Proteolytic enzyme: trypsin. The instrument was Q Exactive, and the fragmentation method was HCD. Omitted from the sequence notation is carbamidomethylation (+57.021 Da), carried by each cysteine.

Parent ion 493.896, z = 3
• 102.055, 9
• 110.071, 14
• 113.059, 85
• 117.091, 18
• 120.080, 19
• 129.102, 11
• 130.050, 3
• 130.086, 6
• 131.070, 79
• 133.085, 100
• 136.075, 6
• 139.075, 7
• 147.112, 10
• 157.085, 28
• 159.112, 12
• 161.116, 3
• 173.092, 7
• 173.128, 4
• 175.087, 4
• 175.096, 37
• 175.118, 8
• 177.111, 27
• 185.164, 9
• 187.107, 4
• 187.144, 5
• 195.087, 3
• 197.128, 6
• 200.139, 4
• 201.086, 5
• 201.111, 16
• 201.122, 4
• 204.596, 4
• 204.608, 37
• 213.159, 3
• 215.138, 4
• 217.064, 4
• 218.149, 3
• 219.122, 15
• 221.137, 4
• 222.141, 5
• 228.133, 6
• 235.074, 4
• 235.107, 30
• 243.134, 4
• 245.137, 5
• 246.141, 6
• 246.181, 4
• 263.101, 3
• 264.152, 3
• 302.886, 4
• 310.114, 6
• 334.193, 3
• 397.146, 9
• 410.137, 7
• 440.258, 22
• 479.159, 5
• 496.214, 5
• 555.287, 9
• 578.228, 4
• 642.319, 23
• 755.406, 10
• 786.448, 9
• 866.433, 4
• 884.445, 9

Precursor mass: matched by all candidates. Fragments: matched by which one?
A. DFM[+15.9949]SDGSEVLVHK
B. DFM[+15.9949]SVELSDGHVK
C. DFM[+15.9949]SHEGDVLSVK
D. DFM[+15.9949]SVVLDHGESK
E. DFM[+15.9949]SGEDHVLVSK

Answer: B
A count of matched b and y ions gives 3 for A, 9 for B, 4 for C, 4 for D and 3 for E.

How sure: firm
Peak annotations:
  235.107 a2
  642.319 y6
  440.258 y4
  120.080 immonium F
  110.071 immonium H
  129.102 y1-H2O
  147.112 y1
  755.406 y7
  397.146 int(SDGH)
  102.055 immonium E
  555.287 y5
  884.445 y8
  410.137 b3
  130.086 y1-NH3
  310.114 int(DGH)
  479.159 b4-H2O
  866.433 y8-H2O
  578.228 b5-H2O
  246.181 y2
  263.101 b2